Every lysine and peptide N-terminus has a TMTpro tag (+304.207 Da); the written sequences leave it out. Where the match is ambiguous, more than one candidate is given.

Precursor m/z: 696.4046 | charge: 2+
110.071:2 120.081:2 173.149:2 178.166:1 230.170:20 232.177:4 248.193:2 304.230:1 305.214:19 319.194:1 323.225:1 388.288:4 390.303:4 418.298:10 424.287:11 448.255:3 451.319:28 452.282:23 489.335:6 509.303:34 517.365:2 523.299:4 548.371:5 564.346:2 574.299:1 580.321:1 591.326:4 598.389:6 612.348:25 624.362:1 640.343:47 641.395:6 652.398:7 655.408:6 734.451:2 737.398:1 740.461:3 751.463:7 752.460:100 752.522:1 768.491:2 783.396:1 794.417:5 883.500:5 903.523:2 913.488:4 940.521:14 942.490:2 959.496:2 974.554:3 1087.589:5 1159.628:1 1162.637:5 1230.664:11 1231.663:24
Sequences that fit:
1. FGMPGFK: firm, 99%
Modifications: only the fixed ones; Chemical formula: C54[13C]14H104N10[15N]4O14S; Monoisotopic mass: 1390.7928 Da; Protein match: AHNAK nucleoprotein (Ahnak, E9Q616); Observed mass: 1390.795 Da
Marked peaks:
110.071 2 none
120.081 2 immonium F
173.149 2 none
178.166 1 none
230.170 20 none
232.177 4 none
248.193 2 none
304.230 1 none
305.214 19 intact tag
319.194 1 none
323.225 1 none
388.288 4 none
390.303 4 none
418.298 10 none
424.287 11 a1
448.255 3 none
451.319 28 y1
452.282 23 b1
489.335 6 none
509.303 34 b2
517.365 2 none
523.299 4 none
548.371 5 none
564.346 2 none
574.299 1 none
580.321 1 none
591.326 4 none
598.389 6 y2
612.348 25 a3
624.362 1 none
640.343 47 b3
641.395 6 none
652.398 7 none
655.408 6 y3
734.451 2 y4-H2O
737.398 1 b4
740.461 3 none
751.463 7 none
752.460 100 y4
752.522 1 none
768.491 2 none
783.396 1 none
794.417 5 b5
883.500 5 y5
903.523 2 none
913.488 4 none
940.521 14 y6
942.490 2 none
959.496 2 none
974.554 3 none
1087.589 5 none
1159.628 1 none
1162.637 5 none
1230.664 11 none
1231.663 24 none

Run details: The analysed material came from Mus musculus. Sample conditions: strain: C57BL/6J; genotype: wild type; mixed in run: ages 6, 15, 24 and 30 months. Digested with trypsin. Source instrument: Orbitrap Fusion Lumos.